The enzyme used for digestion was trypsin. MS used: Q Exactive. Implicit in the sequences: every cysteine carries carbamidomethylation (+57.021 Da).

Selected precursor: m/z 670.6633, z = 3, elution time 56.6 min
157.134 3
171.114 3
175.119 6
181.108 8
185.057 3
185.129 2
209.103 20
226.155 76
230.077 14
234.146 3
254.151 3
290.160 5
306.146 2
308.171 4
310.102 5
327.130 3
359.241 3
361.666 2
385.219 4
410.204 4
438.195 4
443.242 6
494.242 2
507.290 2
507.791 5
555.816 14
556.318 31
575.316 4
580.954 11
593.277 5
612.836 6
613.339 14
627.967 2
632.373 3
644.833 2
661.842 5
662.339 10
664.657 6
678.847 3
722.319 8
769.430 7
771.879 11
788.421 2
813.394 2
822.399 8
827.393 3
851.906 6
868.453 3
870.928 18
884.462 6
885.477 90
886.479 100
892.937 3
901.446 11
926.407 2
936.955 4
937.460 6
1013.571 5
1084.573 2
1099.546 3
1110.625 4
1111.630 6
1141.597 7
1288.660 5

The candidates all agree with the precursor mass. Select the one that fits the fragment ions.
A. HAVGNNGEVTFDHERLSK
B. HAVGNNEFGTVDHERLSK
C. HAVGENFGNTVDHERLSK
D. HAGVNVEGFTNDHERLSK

Candidate B. Counting the matched b and y ions gives 11 for A, 18 for B, 13 for C and 9 for D.

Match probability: 99%
Peak identities: 209.103: b2; 901.446: y16^2; 181.108: a2; 722.319: b7; 1141.597: y10; 769.430: y6; 884.462: y7; 664.657: parent-H2O^3; 937.460: y17^2 iso1; 851.906: y15^2; 593.277: b6; 1288.660: y11; 290.160: b3-H2O; 385.219: y6^2; 308.171: b3; 936.955: y17^2; 892.937: y16-NH3^2; 234.146: y2; 632.373: y5; 644.833: y11^2; 361.666: b7^2; 926.407: b9; 1084.573: y9
Another precursor seems to contribute: DNPKPNVSEALR [z=2] - 175.119: y1; 230.077: b2; 327.130: b3; 359.241: y3; 575.316: y5; 788.421: y7; 885.477: y8; 1013.571: y9; 1110.625: y10